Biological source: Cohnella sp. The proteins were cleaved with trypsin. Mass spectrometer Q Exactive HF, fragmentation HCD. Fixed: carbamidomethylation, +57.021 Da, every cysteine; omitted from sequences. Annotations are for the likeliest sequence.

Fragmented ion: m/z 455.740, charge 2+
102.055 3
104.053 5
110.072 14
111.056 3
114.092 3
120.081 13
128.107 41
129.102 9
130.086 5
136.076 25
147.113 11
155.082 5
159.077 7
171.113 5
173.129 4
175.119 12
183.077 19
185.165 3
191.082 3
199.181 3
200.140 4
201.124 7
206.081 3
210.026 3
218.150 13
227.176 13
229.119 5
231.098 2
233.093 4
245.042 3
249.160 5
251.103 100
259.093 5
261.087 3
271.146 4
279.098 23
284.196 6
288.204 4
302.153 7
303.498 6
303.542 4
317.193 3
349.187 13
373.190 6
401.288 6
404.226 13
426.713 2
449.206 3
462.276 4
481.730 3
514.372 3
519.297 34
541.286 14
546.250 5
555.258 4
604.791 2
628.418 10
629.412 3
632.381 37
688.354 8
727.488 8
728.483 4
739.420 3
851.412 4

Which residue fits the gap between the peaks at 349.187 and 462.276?
The gap comes to 113.089. The residue that fits is leucine or isoleucine (L/I), residue mass 113.084.

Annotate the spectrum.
{"y1": 147.113, "y2": 218.150, "y3": 349.187, "y4": 462.276, "y5": 519.297, "y6": 632.381, "b2": 279.098, "b4": 449.206, "y1-18": 129.102, "y1-17": 130.086, "y2-18": 200.140, "y2-17": 201.124, "b2-18": 261.087, "a2": 251.103, "int. LG": 171.113, "int. LGI": 284.196, "int. GIM": 302.153, "int. GIMA": 373.190, "immonium M": 104.053, "immonium Y": 136.076}

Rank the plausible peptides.
DYLGIMAK
P(correct): 99%